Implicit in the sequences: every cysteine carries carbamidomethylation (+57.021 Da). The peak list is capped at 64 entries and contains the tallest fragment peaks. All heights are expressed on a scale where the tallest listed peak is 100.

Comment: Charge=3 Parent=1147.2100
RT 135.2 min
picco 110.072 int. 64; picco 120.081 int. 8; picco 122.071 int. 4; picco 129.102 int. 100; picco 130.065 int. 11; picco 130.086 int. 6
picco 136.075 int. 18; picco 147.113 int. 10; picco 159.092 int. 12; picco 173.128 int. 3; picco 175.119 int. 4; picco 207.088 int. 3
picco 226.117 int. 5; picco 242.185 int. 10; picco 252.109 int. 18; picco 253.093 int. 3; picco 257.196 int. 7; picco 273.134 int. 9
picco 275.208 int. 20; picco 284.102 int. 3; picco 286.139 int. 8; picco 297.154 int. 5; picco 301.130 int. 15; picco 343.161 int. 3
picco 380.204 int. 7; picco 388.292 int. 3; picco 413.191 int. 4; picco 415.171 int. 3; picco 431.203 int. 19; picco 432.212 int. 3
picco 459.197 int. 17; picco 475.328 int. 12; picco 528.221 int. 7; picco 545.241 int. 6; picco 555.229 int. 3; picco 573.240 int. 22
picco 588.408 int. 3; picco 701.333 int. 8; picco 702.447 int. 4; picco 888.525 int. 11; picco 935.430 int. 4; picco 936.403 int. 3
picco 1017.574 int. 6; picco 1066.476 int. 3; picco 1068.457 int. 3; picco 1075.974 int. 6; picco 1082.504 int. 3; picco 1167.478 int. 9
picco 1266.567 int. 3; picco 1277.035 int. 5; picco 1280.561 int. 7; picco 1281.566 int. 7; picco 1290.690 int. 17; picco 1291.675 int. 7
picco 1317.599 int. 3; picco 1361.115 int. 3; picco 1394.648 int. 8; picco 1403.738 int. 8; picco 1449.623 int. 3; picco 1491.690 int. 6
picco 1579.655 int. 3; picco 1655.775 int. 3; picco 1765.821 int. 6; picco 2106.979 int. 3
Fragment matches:
m/z 147.11: y1
m/z 275.21: y2
m/z 388.29: y3
m/z 475.33: y4
m/z 588.41: y5
m/z 702.45: y6
m/z 888.53: y7
m/z 1017.57: y8
m/z 1290.69: y10
m/z 459.20: b4
m/z 573.24: b5
m/z 701.33: b6
m/z 935.43: b8
m/z 1082.50: b9
m/z 129.10: y1-18
m/z 130.09: y1-17
m/z 257.20: y2-18
m/z 555.23: b5-18
m/z 1280.56: b11-18
m/z 1281.57: b11-17
m/z 1066.48: b18-18^2+
m/z 431.20: a4
m/z 242.19: int(IK)
m/z 252.11: int(HN)
m/z 253.09: int(DH)
m/z 273.13: int(YH-28)
m/z 301.13: int(YH)
m/z 380.20: int(HNK)
m/z 415.17: int(YHN)
m/z 110.07: imm H
m/z 120.08: imm F
m/z 136.08: imm Y
m/z 159.09: imm W
Candidate: GTYHNKSFFTDDDKQDHLSWEWNLSIKK, probability 0.90
Formula: C156H223N41O48 | Precursor mass error: -5.4 ppm | Backbone bonds with an ion: 14 of 27 | From protein: Rho GDP-dissociation inhibitor 2 (ARHGDIB, P52566) | Species: Homo sapiens | Observed mass: 3438.608 Da | Order not fixed by the main ion series: G1-H4, S7-F8, T10-L18, S19-W20

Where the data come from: The sample derives from Homo sapiens. The sample: material: peripheral blood mononuclear cells; treatment: inflammatory stimulation; extract: cytoplasmic protein fraction; method: Q Exactive, shotgun LC-MS/MS. The digest was prepared with trypsin. Acquired with HCD fragmentation.